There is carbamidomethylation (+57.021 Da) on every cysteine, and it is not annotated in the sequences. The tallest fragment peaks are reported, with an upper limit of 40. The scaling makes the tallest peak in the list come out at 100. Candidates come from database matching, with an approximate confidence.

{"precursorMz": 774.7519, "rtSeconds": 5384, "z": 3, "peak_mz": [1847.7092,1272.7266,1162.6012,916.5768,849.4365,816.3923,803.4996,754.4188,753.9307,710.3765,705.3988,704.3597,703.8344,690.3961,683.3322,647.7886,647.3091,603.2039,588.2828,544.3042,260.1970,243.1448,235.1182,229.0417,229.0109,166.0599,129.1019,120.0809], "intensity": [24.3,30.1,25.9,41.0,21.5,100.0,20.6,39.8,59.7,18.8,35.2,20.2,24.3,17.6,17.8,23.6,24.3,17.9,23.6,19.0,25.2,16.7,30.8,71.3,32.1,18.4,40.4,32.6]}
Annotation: 260.1970 y2 | 690.3961 y6 | 803.4996 y7 | 916.5768 y8 | 1272.7266 y11 | 705.3988 y12^2 | 753.9307 y13^2 | 816.3923 b7 | 647.3091 b11^2 | 703.8344 b12^2 | 129.1019 y1-18 | 235.1182 int. PH | 243.1448 int. NK
Top hit: LDVNKMDPHENILLSTLEIK
How sure: 90%
Lower-ranked matches: none in contention
Error: +1.6 ppm; Share of listed intensity explained: 53%; Source protein: Isoform 2 of Gamma-aminobutyric acid receptor subunit beta-2 (GABRB2, P47870-1); Species: Homo sapiens

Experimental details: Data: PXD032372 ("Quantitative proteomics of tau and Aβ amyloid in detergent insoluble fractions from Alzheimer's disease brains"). The sample is from Homo sapiens. Conditions of this sample: material: frontal cortex; clinical group: Alzheimer's disease. Proteins were subjected to digestion with trypsin. Acquisition details: instrument Orbitrap Eclipse, fragmentation HCD.